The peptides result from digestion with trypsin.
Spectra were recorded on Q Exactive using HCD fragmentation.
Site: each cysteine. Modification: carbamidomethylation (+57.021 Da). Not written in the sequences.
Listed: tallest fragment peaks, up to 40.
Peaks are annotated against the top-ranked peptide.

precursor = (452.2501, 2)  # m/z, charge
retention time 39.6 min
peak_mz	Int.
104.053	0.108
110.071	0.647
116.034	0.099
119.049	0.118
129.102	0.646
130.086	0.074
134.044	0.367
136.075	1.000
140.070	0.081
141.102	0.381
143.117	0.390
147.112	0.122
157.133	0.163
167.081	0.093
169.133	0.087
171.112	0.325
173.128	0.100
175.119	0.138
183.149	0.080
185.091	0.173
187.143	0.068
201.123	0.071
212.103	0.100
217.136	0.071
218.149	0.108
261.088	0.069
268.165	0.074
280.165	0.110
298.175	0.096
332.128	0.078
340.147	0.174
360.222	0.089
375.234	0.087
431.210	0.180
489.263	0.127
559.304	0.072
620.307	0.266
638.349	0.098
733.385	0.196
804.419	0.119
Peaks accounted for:
| m/z | ion |
|---|---|
| 104.053 | imm(M) |
| 129.102 | y1-H2O |
| 130.086 | y1-NH3 |
| 143.117 | a2 |
| 147.112 | y1 |
| 171.112 | b2 |
| 201.123 | y2-NH3 |
| 218.149 | y2 |
| 332.128 | internal-MEA |
| 360.222 | y4 |
| 489.263 | y5 |
| 620.307 | y6 |
| 733.385 | y7 |
| 804.419 | y8 |
Match: VALMEAAAK
Confidence: firm, 99%
Elemental formula: C39H70N10O12S
Monoisotopic mass: 902.4895 Da
Precursor mass error: -4.3 ppm
Matched intensity: 37%
Cleavages seen: 7 of 8
Precursor neutral mass: 902.486 Da
Order not fixed by the main ion series: none